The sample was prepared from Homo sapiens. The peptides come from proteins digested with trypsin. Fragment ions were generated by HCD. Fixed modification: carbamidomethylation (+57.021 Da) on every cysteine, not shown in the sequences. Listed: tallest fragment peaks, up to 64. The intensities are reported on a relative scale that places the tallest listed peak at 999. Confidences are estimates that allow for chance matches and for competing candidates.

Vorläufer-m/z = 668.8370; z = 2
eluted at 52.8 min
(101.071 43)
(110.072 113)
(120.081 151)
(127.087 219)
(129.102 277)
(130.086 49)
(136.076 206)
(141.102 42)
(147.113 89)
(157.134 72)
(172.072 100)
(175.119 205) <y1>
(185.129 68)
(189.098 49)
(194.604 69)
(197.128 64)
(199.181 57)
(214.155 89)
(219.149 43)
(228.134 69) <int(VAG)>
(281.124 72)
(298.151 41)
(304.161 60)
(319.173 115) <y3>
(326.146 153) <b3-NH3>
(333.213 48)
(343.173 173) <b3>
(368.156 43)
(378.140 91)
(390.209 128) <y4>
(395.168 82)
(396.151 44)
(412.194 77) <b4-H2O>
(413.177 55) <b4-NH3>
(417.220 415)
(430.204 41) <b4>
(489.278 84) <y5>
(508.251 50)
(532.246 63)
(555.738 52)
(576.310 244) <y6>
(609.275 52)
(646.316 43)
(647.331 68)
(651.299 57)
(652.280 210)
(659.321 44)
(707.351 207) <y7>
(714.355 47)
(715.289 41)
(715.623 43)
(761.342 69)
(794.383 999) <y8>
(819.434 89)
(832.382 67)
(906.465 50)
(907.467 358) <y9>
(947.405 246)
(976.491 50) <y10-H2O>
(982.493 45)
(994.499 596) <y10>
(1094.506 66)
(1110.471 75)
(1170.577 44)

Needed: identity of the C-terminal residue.
R = arginine.

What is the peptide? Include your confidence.
(carb)-GNKSISMSVAGSR, 99%